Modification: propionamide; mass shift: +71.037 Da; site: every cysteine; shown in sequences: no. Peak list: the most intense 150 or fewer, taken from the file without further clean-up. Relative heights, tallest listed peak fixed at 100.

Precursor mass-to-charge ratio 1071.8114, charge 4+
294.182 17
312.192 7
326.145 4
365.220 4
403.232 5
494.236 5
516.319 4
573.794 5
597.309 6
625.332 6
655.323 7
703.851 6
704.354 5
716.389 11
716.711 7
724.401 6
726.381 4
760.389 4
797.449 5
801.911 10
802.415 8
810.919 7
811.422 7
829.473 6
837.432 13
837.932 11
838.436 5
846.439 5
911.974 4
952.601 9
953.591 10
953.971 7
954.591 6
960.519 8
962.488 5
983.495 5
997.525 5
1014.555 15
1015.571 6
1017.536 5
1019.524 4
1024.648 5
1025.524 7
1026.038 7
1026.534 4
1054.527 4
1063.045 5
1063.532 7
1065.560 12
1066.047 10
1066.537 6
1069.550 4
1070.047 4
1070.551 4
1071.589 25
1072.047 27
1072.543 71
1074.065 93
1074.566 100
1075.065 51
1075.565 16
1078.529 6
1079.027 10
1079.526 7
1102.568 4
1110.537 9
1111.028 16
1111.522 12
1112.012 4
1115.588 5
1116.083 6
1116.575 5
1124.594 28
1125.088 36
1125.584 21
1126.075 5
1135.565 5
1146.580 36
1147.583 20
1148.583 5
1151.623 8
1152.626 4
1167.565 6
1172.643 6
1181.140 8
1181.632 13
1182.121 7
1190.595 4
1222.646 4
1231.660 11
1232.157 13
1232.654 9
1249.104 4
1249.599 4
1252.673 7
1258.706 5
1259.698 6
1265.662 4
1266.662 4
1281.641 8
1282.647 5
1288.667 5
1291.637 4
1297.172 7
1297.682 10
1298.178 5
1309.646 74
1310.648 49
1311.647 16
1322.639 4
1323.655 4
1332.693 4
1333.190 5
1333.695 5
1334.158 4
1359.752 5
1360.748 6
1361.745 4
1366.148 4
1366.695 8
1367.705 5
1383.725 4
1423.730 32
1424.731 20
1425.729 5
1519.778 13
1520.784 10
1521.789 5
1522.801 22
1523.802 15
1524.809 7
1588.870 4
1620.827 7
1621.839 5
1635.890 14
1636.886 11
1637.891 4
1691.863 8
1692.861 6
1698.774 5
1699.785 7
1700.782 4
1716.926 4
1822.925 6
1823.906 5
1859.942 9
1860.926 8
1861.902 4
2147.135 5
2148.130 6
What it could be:
  RPVLETTYGEYPLTAMTLTPGGNSVIVGNTHGQLAEIDLR - 0.99
Calculated monoisotopic mass: 4283.1896 Da
Protein: WD repeat-containing protein 74 (WDR74, Q6RFH5)
Order taken from the database: R1-T7, G21-V25, G32-Q33, A35-E36, D38-R40
Peak identities:
| m/z | ion |
|---|---|
| 1074.566 | y21++ 13C |
| 1074.065 | y21++ |
| 1309.646 | b11 |
| 1075.065 | y21++ 13C2 |
| 1310.648 | b11 13C |
| 1125.088 | y22++ 13C |
| 1146.580 | b10 |
| 1423.730 | y13 |
| 1124.594 | y22++ |
| 1522.801 | y14 |
| 1125.584 | y22++ 13C2 |
| 1424.731 | y13 13C |
| 1147.583 | b10 13C |
| 294.182 | internal-PLT-H2O |
| 1311.647 | b11 13C2 |
| 1075.565 | y21++ 13C3 |
| 1523.802 | y14 13C |
| 1014.555 | y9 |
| 1635.890 | y15 |
| 1181.632 | y23++ 13C |
| 837.432 | b15-H2O++ |
| 1519.778 | b13 |
| 1232.157 | y24++ 13C |
| 1065.560 | y21-NH3++ |
| 1636.886 | y15 13C |
| 716.389 | y6 |
| 1231.660 | y24++ |
| 837.932 | b15-H2O++ 13C |
| 1297.682 | y25++ 13C |
| 801.911 | b14-H2O++ |
| 1520.784 | b13 13C |
| 1232.654 | y24++ 13C2 |
| 1181.140 | y23++ |
| 802.415 | b14-H2O++ 13C |
| 960.519 | b8 |
| 1151.623 | y10 |
| 1691.863 | b15 |
| 1366.695 | y12 |
| 811.422 | b14++ 13C |
| 1025.524 | y20++ |
| 312.192 | internal-PLT |
| 1620.827 | b14 |
| 810.919 | b14++ |
| 1524.809 | y14 13C2 |
| 655.323 | b11++ |
| 1297.172 | y25++ |
| 953.971 | b17-NH3++ |
| 1252.673 | y11 |
| 1692.861 | b15 13C |
| 1116.083 | y22-H2O++ 13C |
| 1822.925 | b16 |
| 829.473 | y7 |
| 2148.130 | y21 13C |
| 703.851 | b12++ |
| 1017.536 | b9 |
| 704.354 | b12++ 13C |
| 1288.667 | y25-NH3++ |
| 838.436 | b15-H2O++ 13C2 |
| 1425.729 | y13 13C2 |
| 846.439 | b15++ |
| 1298.178 | y25++ 13C2 |
| 997.525 | y9-NH3 |
| 1148.583 | b10 13C2 |
| 403.232 | y3 |
| 573.794 | b10++ |
| 797.449 | b7 |
| 1116.575 | y22-H2O++ 13C2 |
| 1621.839 | b14 13C |
| 1333.695 | y26++ 13C2 |
| 1521.789 | b13 13C2 |
| 2147.135 | y21 |
| 1115.588 | y22-H2O++ |
| 962.488 | b17++ |
| 1367.705 | y12 13C |
| 1333.190 | y26++ 13C |
| 1332.693 | y26++ |
| 1152.626 | y10 13C |
| 326.145 | internal-PGGN |
| 1637.891 | y15 13C2 |
| 1291.637 | b11-H2O |
| 1069.550 | b19++ |
| 760.389 | b13++ |
| 1716.926 | y16-H2O |
| 911.974 | b16++ |
| 1070.047 | b19++ 13C |
| 1070.551 | b19++ 13C2 |
| 516.319 | y4 |
| 1222.646 | y24-H2O++ |

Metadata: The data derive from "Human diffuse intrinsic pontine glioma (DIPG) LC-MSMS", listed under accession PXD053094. organism=Homo sapiens. Experimental condition: material: anti-Flag immunoprecipitate from whole-cell lysate; extract: Flag affinity pull-down, SDS-PAGE gel bands. The digesting enzyme was trypsin. The peptide ions were fragmented by HCD; the mass spectrometer was Q Exactive HF.